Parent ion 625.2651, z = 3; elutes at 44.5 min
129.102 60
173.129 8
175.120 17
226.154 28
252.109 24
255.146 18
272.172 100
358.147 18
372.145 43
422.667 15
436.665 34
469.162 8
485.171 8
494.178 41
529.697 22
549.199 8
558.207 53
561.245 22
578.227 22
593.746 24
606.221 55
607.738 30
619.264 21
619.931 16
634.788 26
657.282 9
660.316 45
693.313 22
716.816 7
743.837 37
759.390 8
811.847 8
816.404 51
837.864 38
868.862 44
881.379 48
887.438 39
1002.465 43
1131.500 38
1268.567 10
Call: HNC[+57.0215]GHHEDAGVVC[+57.0215]EPR - near certain, 99%
Formula: C74H112N28O26S2 | Calculated mass: 1872.7744 Da | Precursor error: -0.5 ppm | Bonds covered: 13 of 15 | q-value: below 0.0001
Marked peaks: 175.120 = y1 | 272.172 = y2 | 561.245 = y4 | 660.316 = y5 | 759.390 = y6 | 816.404 = y7 | 887.438 = y8 | 1002.465 = y9 | 1131.500 = y10 | 1268.567 = y11 | 634.788 = y11^2 | 811.847 = y14^2 | 868.862 = y15^2 | 252.109 = b2 | 469.162 = b4 | 606.221 = b5 | 372.145 = b6^2 | 436.665 = b7^2 | 494.178 = b8^2 | 529.697 = b9^2 | 558.207 = b10^2 | 607.738 = b11^2 | 657.282 = b12^2 | 255.146 = y2-NH3 | 485.171 = b8-H2O^2 | 549.199 = b10-H2O^2 | 578.227 = a5 | 619.264 = precursor-H2O^3

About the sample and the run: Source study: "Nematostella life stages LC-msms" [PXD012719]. Organism: Nematostella vectensis. Enzyme used for proteolysis: trypsin. Instrument: Q Exactive, HCD.